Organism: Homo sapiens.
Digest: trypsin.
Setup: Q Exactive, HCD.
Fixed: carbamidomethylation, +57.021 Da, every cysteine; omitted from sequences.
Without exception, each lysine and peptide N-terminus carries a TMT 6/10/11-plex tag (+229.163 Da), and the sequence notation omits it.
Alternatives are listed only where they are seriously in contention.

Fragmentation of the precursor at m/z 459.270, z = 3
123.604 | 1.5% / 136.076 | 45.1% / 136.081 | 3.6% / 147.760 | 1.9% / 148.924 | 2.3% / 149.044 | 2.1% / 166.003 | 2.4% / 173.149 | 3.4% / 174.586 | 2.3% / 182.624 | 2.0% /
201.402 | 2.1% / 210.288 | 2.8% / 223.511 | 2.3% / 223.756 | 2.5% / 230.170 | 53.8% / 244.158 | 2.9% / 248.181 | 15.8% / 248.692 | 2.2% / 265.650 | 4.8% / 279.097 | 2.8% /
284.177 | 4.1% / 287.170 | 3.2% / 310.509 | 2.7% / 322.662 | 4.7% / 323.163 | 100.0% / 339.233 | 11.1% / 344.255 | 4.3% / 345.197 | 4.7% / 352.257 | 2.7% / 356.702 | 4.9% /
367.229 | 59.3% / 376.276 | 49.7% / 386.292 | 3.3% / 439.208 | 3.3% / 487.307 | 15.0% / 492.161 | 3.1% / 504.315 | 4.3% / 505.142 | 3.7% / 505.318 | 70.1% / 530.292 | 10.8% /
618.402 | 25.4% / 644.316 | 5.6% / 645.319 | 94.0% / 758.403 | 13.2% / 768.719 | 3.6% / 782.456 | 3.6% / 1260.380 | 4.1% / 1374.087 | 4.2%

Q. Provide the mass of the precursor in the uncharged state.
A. 1374.788 Da, where the mass equals 3 times (m/z − 1.00728).

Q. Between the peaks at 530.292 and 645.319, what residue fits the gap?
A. Spacing 115.027 -> aspartate (D), residue mass 115.027.

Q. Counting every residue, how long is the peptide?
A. The peptide has 7 residues.

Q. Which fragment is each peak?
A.
376.276: y1
505.318: y2
618.402: y3
367.229: b1
530.292: b2
265.650: b2 2+
645.319: b3
323.163: b3 2+
758.403: b4
487.307: y2-H2O
244.158: y2-H2O 2+
339.233: a1
279.097: int. YD
136.076: immonium Y
230.170: tag ion

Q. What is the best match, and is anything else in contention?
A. HYDLLEK [secure]

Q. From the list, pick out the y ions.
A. y1, y2 and y3.

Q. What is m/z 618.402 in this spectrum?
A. mz=618.402; ion=y3; description=the last 3 residues (LEK), charge 1+